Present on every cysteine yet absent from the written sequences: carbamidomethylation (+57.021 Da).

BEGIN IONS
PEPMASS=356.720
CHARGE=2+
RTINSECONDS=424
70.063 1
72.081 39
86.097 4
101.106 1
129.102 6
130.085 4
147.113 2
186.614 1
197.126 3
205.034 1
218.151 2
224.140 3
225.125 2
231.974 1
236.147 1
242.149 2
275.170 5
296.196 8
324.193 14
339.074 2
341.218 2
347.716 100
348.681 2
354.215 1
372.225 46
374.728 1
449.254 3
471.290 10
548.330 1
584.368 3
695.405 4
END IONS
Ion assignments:
70.063  imm. P
72.081  imm. V
86.097  imm. L/I
101.106  imm. K
129.102  y1-H2O
130.085  y1-NH3
147.113  y1
186.614  y4++
197.126  internal VP
218.151  y2
224.140  b2-H2O
225.125  b2-NH3
236.147  y5++
242.149  b2
275.170  y3
324.193  b3-NH3
341.218  b3
347.716  prec-H2O++
372.225  y4
471.290  y5
584.368  y6
Ranked matches:
- QLVPGAK	firm
Monoisotopic mass: 711.4279 Da
Intensity explained: 91%
Bonds covered: 6 of 6
Protein's organism: Equus caballus
Precursor neutral mass: 711.425 Da
Order not fixed by the main ion series: none

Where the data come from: Sample: Equus caballus. Sample conditions: material: spermatozoa; method: reversed-phase UHPLC, positive ESI, Q-TOF, auto MS/MS, label-free. Proteins were cut into peptides with trypsin. The experiment used CID for fragmentation.